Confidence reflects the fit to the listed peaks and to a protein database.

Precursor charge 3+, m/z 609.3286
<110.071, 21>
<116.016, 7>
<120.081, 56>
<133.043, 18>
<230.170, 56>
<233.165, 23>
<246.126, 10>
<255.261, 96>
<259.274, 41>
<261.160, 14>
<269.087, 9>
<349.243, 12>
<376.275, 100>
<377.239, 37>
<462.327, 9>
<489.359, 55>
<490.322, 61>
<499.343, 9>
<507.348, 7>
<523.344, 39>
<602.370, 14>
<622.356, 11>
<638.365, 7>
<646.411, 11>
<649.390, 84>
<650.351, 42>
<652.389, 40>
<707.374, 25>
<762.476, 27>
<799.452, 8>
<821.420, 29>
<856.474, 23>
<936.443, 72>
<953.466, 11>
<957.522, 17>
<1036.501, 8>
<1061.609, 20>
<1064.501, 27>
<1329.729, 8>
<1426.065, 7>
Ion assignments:
mz,ion
376.275,y1
489.359,y2
649.390,y3
762.476,y4
377.239,b1
490.322,b2
650.351,b3
707.374,b4
821.420,b5
936.443,b6
1064.501,b7
349.243,a1
462.327,a2
622.356,a3
1036.501,a7
120.081,imm. F
133.043,imm. C(cam)
230.170,tag ion
Putative peptide: (tmt)-FLC(cam)GNDQLC(cam)IK(tmt), probability 99%
Monoisotopic mass: 1824.9632 Da
Precursor mass error: +0.4 ppm
Cleavages seen: 10 of 10
Protein match: Uncharacterized protein (MGAL_10B031804, A0A8B6GH04)
Location: 60-70
Residues the ladder does not order: none

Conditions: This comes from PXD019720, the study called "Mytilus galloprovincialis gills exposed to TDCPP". Organism: Mytilus galloprovincialis. Sample conditions: run type: fraction series; material: gills; mixed conditions: control, solvent control (acetone) and TDCPP 10 µg/L at 7 and 28 days; extract: high pH reversed-phase peptide fraction; fraction: fraction 6. Protein digestion was performed with trypsin. The spectra were recorded on LTQ Orbitrap Elite.